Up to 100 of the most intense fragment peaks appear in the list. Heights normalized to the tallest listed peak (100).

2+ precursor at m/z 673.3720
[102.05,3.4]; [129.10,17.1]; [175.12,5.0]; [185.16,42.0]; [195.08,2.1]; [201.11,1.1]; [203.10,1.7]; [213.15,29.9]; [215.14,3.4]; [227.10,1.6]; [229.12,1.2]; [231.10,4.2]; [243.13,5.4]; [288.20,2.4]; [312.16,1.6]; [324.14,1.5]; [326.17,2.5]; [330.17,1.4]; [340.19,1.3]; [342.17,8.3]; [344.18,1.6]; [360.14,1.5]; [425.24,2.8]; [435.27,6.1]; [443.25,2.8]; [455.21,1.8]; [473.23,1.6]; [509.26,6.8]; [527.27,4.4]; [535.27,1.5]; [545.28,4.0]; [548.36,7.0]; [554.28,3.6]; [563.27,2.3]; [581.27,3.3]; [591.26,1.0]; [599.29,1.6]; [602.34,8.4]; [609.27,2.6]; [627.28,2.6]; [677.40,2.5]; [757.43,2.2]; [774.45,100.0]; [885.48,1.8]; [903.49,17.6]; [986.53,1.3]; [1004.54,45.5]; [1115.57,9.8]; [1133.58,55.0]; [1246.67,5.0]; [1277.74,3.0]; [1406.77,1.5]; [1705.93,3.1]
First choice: VLETEPELFIR (near certain, 99%)
PTMs: none
Formula: C62H100N14O19
Mass error: +0.4 ppm
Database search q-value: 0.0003
Neutral mass: 1344.729 Da
Residues the ladder does not order: I10-R11
Explained peaks:
- imm E, 102.05
- a2, 185.16
- ET-CO internal, 203.10
- EP internal, 227.10
- ET internal, 231.10
- LE internal, 243.13
- y2, 288.20
- LET-H2O internal, 326.17
- PEL internal, 340.19
- LET internal, 344.18
- ETE internal, 360.14
- b4-H2O, 425.24
- y3, 435.27
- b4, 443.25
- LETE internal, 473.23
- y4, 548.36
- b5-H2O, 554.28
- y5, 677.40
- y6-NH3, 757.43
- y6, 774.45
- y7-H2O, 885.48
- y7, 903.49
- y8-H2O, 986.53
- y8, 1004.54
- y9-H2O, 1115.57
- y9, 1133.58
- y10, 1246.67

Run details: Proteins were proteolysed with trypsin.